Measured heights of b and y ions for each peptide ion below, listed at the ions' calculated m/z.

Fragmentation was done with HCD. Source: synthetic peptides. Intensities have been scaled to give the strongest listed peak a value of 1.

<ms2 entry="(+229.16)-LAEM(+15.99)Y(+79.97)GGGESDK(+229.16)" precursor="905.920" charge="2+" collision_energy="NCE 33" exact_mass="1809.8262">
<peaks>
<pt mz="343.254" int="0.50" ann="b(1)"/>
<pt mz="376.276" int="1.00" ann="y(1)"/>
<pt mz="414.291" int="0.37" ann="b(2)"/>
<pt mz="491.303" int="0.11" ann="y(2)"/>
<pt mz="543.334" int="0.36" ann="b(3)"/>
<pt mz="578.335" int="0.24" ann="y(3)"/>
<pt mz="690.369" int="0.06" ann="b(4)"/>
<pt mz="707.377" int="0.05" ann="y(4)"/>
<pt mz="734.797" int="0.02" ann="y(11)^2"/>
<pt mz="764.399" int="0.08" ann="y(5)"/>
<pt mz="821.420" int="0.08" ann="y(6)"/>
<pt mz="878.442" int="0.18" ann="y(7)"/>
<pt mz="933.399" int="0.04" ann="b(5)"/>
<pt mz="990.421" int="0.02" ann="b(6)"/>
<pt mz="1047.442" int="0.02" ann="b(7)"/>
<pt mz="1104.463" int="0.02" ann="b(8)"/>
<pt mz="1121.471" int="0.07" ann="y(8)"/>
<pt mz="1233.506" int="0.04" ann="b(9)"/>
<pt mz="1268.507" int="0.05" ann="y(9)"/>
<pt mz="1435.565" int="0.13" ann="b(11)"/>
<pt mz="1468.586" int="0.06" ann="y(11)"/>
</peaks>
</ms2>

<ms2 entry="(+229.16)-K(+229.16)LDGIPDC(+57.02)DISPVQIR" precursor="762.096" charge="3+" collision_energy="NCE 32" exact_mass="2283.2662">
<peaks>
<pt mz="175.119" int="0.10" ann="y(1)"/>
<pt mz="408.273" int="0.90" ann="b(3)^2"/>
<pt mz="436.784" int="0.50" ann="b(4)^2"/>
<pt mz="493.326" int="1.00" ann="b(5)^2"/>
<pt mz="599.366" int="0.45" ann="b(7)^2"/>
<pt mz="612.383" int="0.25" ann="y(5)"/>
<pt mz="650.322" int="0.35" ann="y(11)^2"/>
<pt mz="679.381" int="0.05" ann="b(8)^2"/>
<pt mz="699.415" int="0.40" ann="y(6)"/>
<pt mz="736.895" int="0.50" ann="b(9)^2"/>
<pt mz="793.437" int="0.10" ann="b(10)^2"/>
<pt mz="812.499" int="0.30" ann="y(7)"/>
<pt mz="815.539" int="0.10" ann="b(3)"/>
<pt mz="836.953" int="0.15" ann="b(11)^2"/>
<pt mz="872.561" int="0.15" ann="b(4)"/>
<pt mz="927.526" int="0.10" ann="y(8)"/>
<pt mz="985.645" int="0.30" ann="b(5)"/>
<pt mz="1087.556" int="0.20" ann="y(9)"/>
<pt mz="1202.583" int="0.10" ann="y(10)"/>
<pt mz="1299.636" int="0.40" ann="y(11)"/>
<pt mz="1469.742" int="0.10" ann="y(13)"/>
</peaks>
</ms2>

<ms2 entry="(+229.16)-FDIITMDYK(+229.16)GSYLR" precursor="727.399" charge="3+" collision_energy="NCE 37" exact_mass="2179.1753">
<peaks>
<pt mz="175.119" int="0.43" ann="y(1)"/>
<pt mz="288.203" int="0.03" ann="y(2)"/>
<pt mz="377.239" int="0.14" ann="b(1)"/>
<pt mz="476.793" int="0.03" ann="y(6)^2"/>
<pt mz="492.266" int="0.54" ann="b(2)"/>
<pt mz="558.324" int="1.00" ann="y(7)^2"/>
<pt mz="595.320" int="0.06" ann="y(5)"/>
<pt mz="605.350" int="0.26" ann="b(3)"/>
<pt mz="615.838" int="0.03" ann="y(8)^2"/>
<pt mz="681.358" int="0.03" ann="y(9)^2"/>
<pt mz="718.434" int="0.17" ann="b(4)"/>
<pt mz="731.882" int="0.09" ann="y(10)^2"/>
<pt mz="788.424" int="0.06" ann="y(11)^2"/>
<pt mz="793.439" int="0.06" ann="b(9)^2"/>
<pt mz="819.481" int="0.06" ann="b(5)"/>
<pt mz="844.966" int="0.14" ann="y(12)^2"/>
<pt mz="865.465" int="0.06" ann="b(11)^2"/>
<pt mz="902.479" int="0.06" ann="y(13)^2"/>
<pt mz="946.997" int="0.06" ann="b(12)^2"/>
<pt mz="1003.539" int="0.09" ann="b(13)^2"/>
<pt mz="1065.549" int="0.11" ann="b(7)"/>
</peaks>
</ms2>

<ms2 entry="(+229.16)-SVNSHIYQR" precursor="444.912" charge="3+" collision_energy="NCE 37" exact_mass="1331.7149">
<peaks>
<pt mz="175.119" int="0.99" ann="y(1)"/>
<pt mz="303.178" int="0.13" ann="y(2)"/>
<pt mz="317.202" int="0.29" ann="b(1)"/>
<pt mz="358.696" int="0.10" ann="y(5)^2"/>
<pt mz="377.706" int="0.15" ann="b(5)^2"/>
<pt mz="402.212" int="0.05" ann="y(6)^2"/>
<pt mz="416.271" int="0.41" ann="b(2)"/>
<pt mz="466.241" int="0.89" ann="y(3)"/>
<pt mz="530.314" int="0.84" ann="b(3)"/>
<pt mz="579.325" int="1.00" ann="y(4)"/>
<pt mz="617.346" int="0.95" ann="b(4)"/>
<pt mz="716.384" int="0.21" ann="y(5)"/>
<pt mz="754.405" int="0.10" ann="b(5)"/>
<pt mz="803.416" int="0.09" ann="y(6)"/>
<pt mz="917.459" int="0.07" ann="y(7)"/>
</peaks>
</ms2>

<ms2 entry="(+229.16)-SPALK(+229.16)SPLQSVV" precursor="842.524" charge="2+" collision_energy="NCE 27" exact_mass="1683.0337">
<peaks>
<pt mz="317.202" int="0.25" ann="b(1)"/>
<pt mz="432.245" int="0.02" ann="y(4)"/>
<pt mz="485.292" int="0.03" ann="b(3)"/>
<pt mz="521.837" int="0.07" ann="b(6)^2"/>
<pt mz="598.376" int="0.05" ann="b(4)"/>
<pt mz="626.905" int="0.16" ann="b(8)^2"/>
<pt mz="642.382" int="0.04" ann="y(6)"/>
<pt mz="684.427" int="0.10" ann="y(11)^2"/>
<pt mz="690.934" int="0.40" ann="b(9)^2"/>
<pt mz="729.414" int="0.05" ann="y(7)"/>
<pt mz="734.450" int="0.40" ann="b(10)^2"/>
<pt mz="783.985" int="1.00" ann="b(11)^2"/>
<pt mz="955.634" int="0.06" ann="b(5)"/>
<pt mz="1042.666" int="0.05" ann="b(6)"/>
<pt mz="1086.672" int="0.03" ann="y(8)"/>
<pt mz="1252.803" int="0.02" ann="b(8)"/>
<pt mz="1367.846" int="0.12" ann="y(11)"/>
</peaks>
</ms2>

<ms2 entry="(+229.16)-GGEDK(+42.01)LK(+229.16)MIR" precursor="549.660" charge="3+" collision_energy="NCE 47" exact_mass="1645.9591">
<peaks>
<pt mz="175.119" int="1.00" ann="y(1)"/>
<pt mz="287.192" int="0.11" ann="b(1)"/>
<pt mz="288.203" int="0.13" ann="y(2)"/>
<pt mz="344.213" int="0.10" ann="b(2)"/>
<pt mz="379.698" int="0.02" ann="b(5)^2"/>
<pt mz="388.754" int="0.04" ann="y(4)^2"/>
<pt mz="419.243" int="0.15" ann="y(3)"/>
<pt mz="473.256" int="0.20" ann="b(3)"/>
<pt mz="530.349" int="0.25" ann="y(6)^2"/>
<pt mz="587.863" int="0.04" ann="y(7)^2"/>
<pt mz="588.283" int="0.73" ann="b(4)"/>
<pt mz="614.869" int="0.25" ann="b(7)^2"/>
<pt mz="680.389" int="0.04" ann="b(8)^2"/>
<pt mz="680.895" int="0.05" ann="y(9)^2"/>
<pt mz="758.388" int="0.32" ann="b(5)"/>
<pt mz="776.501" int="0.03" ann="y(4)"/>
<pt mz="871.472" int="0.14" ann="b(6)"/>
</peaks>
</ms2>

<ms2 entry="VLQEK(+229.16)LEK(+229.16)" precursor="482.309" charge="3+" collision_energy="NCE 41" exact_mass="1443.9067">
<peaks>
<pt mz="213.160" int="0.15" ann="b(2)"/>
<pt mz="376.276" int="1.00" ann="y(1)"/>
<pt mz="488.334" int="0.49" ann="y(4)^2"/>
<pt mz="505.318" int="0.68" ann="y(2)"/>
<pt mz="552.855" int="0.54" ann="y(5)^2"/>
<pt mz="616.884" int="0.56" ann="y(6)^2"/>
<pt mz="618.402" int="0.49" ann="y(3)"/>
<pt mz="673.426" int="0.13" ann="y(7)^2"/>
</peaks>
</ms2>

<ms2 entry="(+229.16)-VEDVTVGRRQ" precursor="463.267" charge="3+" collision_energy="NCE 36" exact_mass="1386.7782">
<peaks>
<pt mz="147.076" int="0.02" ann="y(1)"/>
<pt mz="303.178" int="0.02" ann="y(2)"/>
<pt mz="308.188" int="0.02" ann="y(5)^2"/>
<pt mz="329.239" int="0.06" ann="b(1)"/>
<pt mz="358.712" int="0.01" ann="y(6)^2"/>
<pt mz="408.246" int="0.24" ann="y(7)^2"/>
<pt mz="458.281" int="0.13" ann="b(2)"/>
<pt mz="459.279" int="0.03" ann="y(3)"/>
<pt mz="465.759" int="0.03" ann="y(8)^2"/>
<pt mz="516.300" int="0.02" ann="y(4)"/>
<pt mz="530.281" int="0.04" ann="y(9)^2"/>
<pt mz="543.311" int="0.04" ann="b(8)^2"/>
<pt mz="573.308" int="1.00" ann="b(3)"/>
<pt mz="621.362" int="0.01" ann="b(9)^2"/>
<pt mz="672.377" int="0.20" ann="b(4)"/>
<pt mz="716.416" int="0.02" ann="y(6)"/>
<pt mz="773.424" int="0.08" ann="b(5)"/>
</peaks>
</ms2>

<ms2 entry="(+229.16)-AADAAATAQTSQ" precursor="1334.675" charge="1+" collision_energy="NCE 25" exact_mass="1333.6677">
<peaks>
<pt mz="234.108" int="0.01" ann="y(2)"/>
<pt mz="301.207" int="0.09" ann="b(1)"/>
<pt mz="335.156" int="0.01" ann="y(3)"/>
<pt mz="372.244" int="0.13" ann="b(2)"/>
<pt mz="463.215" int="0.04" ann="y(4)"/>
<pt mz="487.271" int="0.87" ann="b(3)"/>
<pt mz="534.252" int="0.03" ann="y(5)"/>
<pt mz="558.308" int="0.31" ann="b(4)"/>
<pt mz="629.346" int="0.62" ann="b(5)"/>
<pt mz="635.299" int="0.02" ann="y(6)"/>
<pt mz="700.383" int="0.84" ann="b(6)"/>
<pt mz="706.337" int="0.05" ann="y(7)"/>
<pt mz="777.374" int="0.03" ann="y(8)"/>
<pt mz="801.430" int="0.82" ann="b(7)"/>
<pt mz="848.411" int="0.06" ann="y(9)"/>
<pt mz="872.468" int="0.74" ann="b(8)"/>
<pt mz="963.438" int="0.01" ann="y(10)"/>
<pt mz="1000.526" int="1.00" ann="b(9)"/>
<pt mz="1034.475" int="0.04" ann="y(11)"/>
<pt mz="1101.574" int="0.71" ann="b(10)"/>
<pt mz="1188.606" int="0.47" ann="b(11)"/>
</peaks>
</ms2>

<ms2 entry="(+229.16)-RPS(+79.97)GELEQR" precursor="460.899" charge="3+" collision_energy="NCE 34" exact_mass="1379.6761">
<peaks>
<pt mz="175.119" int="0.38" ann="y(1)"/>
<pt mz="193.639" int="0.19" ann="b(1)^2"/>
<pt mz="242.166" int="0.08" ann="b(2)^2"/>
<pt mz="273.156" int="0.06" ann="y(4)^2"/>
<pt mz="303.178" int="1.00" ann="y(2)"/>
<pt mz="325.665" int="0.02" ann="b(3)^2"/>
<pt mz="354.176" int="0.01" ann="b(4)^2"/>
<pt mz="386.271" int="0.07" ann="b(1)"/>
<pt mz="418.697" int="0.31" ann="b(5)^2"/>
<pt mz="432.220" int="0.37" ann="y(3)"/>
<pt mz="475.239" int="0.15" ann="b(6)^2"/>
<pt mz="539.760" int="0.21" ann="b(7)^2"/>
<pt mz="545.304" int="0.39" ann="y(4)"/>
<pt mz="603.789" int="0.03" ann="b(8)^2"/>
<pt mz="674.347" int="0.06" ann="y(5)"/>
<pt mz="731.368" int="0.18" ann="y(6)"/>
</peaks>
</ms2>

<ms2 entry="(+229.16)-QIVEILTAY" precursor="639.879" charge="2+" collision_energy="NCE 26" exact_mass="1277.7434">
<peaks>
<pt mz="182.081" int="0.15" ann="y(1)"/>
<pt mz="253.118" int="0.18" ann="y(2)"/>
<pt mz="354.166" int="0.08" ann="y(3)"/>
<pt mz="467.250" int="0.02" ann="y(4)"/>
<pt mz="471.313" int="0.04" ann="b(2)"/>
<pt mz="570.381" int="0.13" ann="b(3)"/>
<pt mz="699.424" int="0.91" ann="b(4)"/>
<pt mz="812.508" int="1.00" ann="b(5)"/>
<pt mz="925.592" int="0.51" ann="b(6)"/>
<pt mz="1026.640" int="0.22" ann="b(7)"/>
<pt mz="1097.677" int="0.02" ann="b(8)"/>
</peaks>
</ms2>

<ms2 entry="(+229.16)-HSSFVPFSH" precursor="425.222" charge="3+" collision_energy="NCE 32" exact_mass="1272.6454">
<peaks>
<pt mz="156.077" int="1.00" ann="y(1)"/>
<pt mz="243.109" int="0.56" ann="y(2)"/>
<pt mz="244.119" int="0.10" ann="y(4)^2"/>
<pt mz="390.177" int="0.17" ann="y(3)"/>
<pt mz="394.219" int="0.24" ann="b(5)^2"/>
<pt mz="442.745" int="0.03" ann="b(6)^2"/>
<pt mz="487.230" int="0.42" ann="y(4)"/>
<pt mz="516.279" int="0.02" ann="b(7)^2"/>
<pt mz="559.795" int="0.07" ann="b(8)^2"/>
<pt mz="787.430" int="0.05" ann="b(5)"/>
</peaks>
</ms2>